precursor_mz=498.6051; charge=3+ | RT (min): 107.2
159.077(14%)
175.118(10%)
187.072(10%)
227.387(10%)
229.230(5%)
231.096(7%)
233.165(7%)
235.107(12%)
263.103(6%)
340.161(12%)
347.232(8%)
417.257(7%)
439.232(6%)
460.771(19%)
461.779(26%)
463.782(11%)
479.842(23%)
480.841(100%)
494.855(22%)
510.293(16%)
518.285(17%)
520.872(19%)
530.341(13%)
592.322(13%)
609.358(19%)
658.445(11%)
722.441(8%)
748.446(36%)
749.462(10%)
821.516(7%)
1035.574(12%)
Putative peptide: GEFPGGQVIVYSLK
ID confidence: strong
Next best: -
Mods: none | Molecular formula: C70H108N16O20 | Calculated mass: 1492.7926 Da | Bond coverage: 6 of 13 | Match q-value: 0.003 | Source protein: Membrane lipoprotein TmpC (SPD_0739, A0A0H2ZR79) | Position in protein: 301-314 | Residues the ladder does not order: G1-E2, F3-Q7, S12-K14
Fragment assignments: a2 159.077; b2 187.072; y3 347.232; y4 510.293; y5 609.358; y6 722.441; y7 821.516

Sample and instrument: The biological source of the sample is Streptococcus pneumoniae D39. Cells grown in C+Y to OD600 0.2, detergent lysis and sonication, GFP-Trap pull-down; on-bead miST digestion (deoxycholate, chloroacetamide, Trypsin/LysC), SCX desalting; LC-MS/MS on Orbitrap Exploris 480. Sample conditions: strain: D39; material: cell lysate; medium: C+Y medium; time: exponential phase (OD600 0.2); extract: GFP-Trap pull-down. The enzyme used for digestion was trypsin. The data come from Orbitrap Exploris 480.